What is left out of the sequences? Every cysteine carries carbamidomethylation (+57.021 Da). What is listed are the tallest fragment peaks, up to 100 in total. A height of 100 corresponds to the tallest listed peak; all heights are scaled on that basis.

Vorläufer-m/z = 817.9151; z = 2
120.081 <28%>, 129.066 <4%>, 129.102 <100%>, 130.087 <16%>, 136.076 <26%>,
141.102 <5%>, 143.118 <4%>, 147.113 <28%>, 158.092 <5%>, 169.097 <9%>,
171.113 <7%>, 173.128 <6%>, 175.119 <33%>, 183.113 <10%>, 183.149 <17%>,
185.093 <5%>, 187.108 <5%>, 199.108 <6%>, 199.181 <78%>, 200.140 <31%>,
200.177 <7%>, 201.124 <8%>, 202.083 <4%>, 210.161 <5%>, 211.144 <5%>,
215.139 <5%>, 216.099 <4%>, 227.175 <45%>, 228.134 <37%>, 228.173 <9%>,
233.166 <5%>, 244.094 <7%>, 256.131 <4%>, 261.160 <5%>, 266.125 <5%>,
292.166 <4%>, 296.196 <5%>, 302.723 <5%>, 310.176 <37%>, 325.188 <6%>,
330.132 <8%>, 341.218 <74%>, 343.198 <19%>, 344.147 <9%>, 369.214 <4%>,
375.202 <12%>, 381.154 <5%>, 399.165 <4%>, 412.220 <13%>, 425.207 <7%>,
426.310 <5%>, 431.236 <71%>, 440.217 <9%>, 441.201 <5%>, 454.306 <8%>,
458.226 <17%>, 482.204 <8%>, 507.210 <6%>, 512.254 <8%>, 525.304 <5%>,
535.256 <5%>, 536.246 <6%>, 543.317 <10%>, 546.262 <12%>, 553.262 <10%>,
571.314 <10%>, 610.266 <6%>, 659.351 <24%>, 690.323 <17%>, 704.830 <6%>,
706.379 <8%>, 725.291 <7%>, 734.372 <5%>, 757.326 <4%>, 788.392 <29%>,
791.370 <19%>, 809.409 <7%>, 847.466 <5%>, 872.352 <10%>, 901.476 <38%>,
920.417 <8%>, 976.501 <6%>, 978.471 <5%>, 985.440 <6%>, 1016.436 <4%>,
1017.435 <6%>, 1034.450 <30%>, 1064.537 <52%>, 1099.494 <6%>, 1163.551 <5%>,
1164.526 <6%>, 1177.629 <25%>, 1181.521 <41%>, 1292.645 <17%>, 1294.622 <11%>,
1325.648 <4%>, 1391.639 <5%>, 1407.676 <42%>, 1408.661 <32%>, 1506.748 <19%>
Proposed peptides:
1. LINLFNETHQDYK 0.99
Precursor error: +3.4 ppm | Source protein: Putative syntaxin-2 (syx-2, Q20574) | Protein positions: 130-142 | Protein's organism: Caenorhabditis elegans | Precursor neutral mass: 1633.816 Da
Peaks accounted for:
imm(F) 120.081
y1-H2O+ 129.102
y1-NH3+ 130.087
imm(Y) 136.076
y1+ 147.113
a2+ 199.181
internal IN-CO 200.140
internal NE-CO 216.099
b2+ 227.175
internal IN 228.134
internal LF-CO 233.166
internal NE 244.094
internal LF 261.160
internal HQ 266.125
y2-H2O+ 292.166
y2+ 310.176
b3+ 341.218
internal NLF 375.202
internal HQD 381.154
y3+ 425.207
a4+ 426.310
b4+ 454.306
y4-H2O+ 535.256
y4+ 553.262
y5+ 690.323
y11++ 704.830
y6+ 791.370
p-NH3++ 809.409
y7+ 920.417
y8-H2O+ 1016.436
y8-NH3+ 1017.435
y8+ 1034.450
y9+ 1181.521
y10+ 1294.622
b11+ 1325.648
y11-NH3+ 1391.639
y11+ 1408.661

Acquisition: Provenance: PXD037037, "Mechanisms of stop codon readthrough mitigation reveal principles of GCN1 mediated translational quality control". Species listed for the study: Caenorhabditis elegans and Homo sapiens. Protein cleavage by trypsin. Instrument: Q Exactive HF, HCD.